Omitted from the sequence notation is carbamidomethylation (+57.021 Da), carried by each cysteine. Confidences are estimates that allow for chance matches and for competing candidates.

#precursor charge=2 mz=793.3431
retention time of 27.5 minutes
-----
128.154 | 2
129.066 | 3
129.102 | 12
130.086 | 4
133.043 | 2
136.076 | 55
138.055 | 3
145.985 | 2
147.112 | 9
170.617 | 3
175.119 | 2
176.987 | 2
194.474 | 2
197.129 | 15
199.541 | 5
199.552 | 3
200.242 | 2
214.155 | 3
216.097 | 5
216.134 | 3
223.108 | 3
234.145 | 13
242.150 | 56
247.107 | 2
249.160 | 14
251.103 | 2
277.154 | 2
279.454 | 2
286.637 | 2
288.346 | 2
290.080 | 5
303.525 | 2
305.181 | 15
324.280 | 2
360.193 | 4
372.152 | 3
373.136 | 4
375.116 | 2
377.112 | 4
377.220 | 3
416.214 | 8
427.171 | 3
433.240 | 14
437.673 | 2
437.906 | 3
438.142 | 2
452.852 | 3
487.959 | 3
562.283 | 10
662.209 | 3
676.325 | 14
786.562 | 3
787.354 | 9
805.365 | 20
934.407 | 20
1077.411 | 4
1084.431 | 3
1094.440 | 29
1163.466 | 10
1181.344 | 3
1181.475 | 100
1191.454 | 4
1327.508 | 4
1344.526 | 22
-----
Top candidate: GALYSCEENEQASK
P(correct): 0.99
Modifications: only the fixed ones
Calculated mass: 1584.6726 Da
Precursor mass error: -0.6 ppm
Matched intensity: 83%
Cleavages seen: 12 of 13
Source protein: Pentatricopeptide repeat-containing protein (A0A3Q0KQE9)
Residues: 76-89
Measured neutral mass: 1584.672 Da
Assigned peaks: b2 = 129.066, y1-H2O = 129.102, y1-NH3 = 130.086, imm. C(cam) = 133.043, imm. Y = 136.076, y1 = 147.112, a3 = 214.155, y2-H2O = 216.134, internal YS-CO = 223.108, y2 = 234.145, b3 = 242.150, internal LY-CO = 249.160, internal YS = 251.103, internal LY = 277.154, internal CE = 290.080, y3 = 305.181, internal NEQ = 372.152, internal EEN = 373.136, internal SCE = 377.112, y4-NH3 = 416.214, y4 = 433.240, y5 = 562.283, y6 = 676.325, y7-H2O = 787.354, y7 = 805.365, y8 = 934.407, y9-NH3 = 1077.411, y9 = 1094.440, y10-H2O = 1163.466, y10 = 1181.475, y11-NH3 = 1327.508, y11 = 1344.526

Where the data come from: The sample derives from Schistosoma mansoni. Sample conditions: material: esophageal fragment; time: adult, 45 days after mouse infection. Protein digestion was performed with trypsin.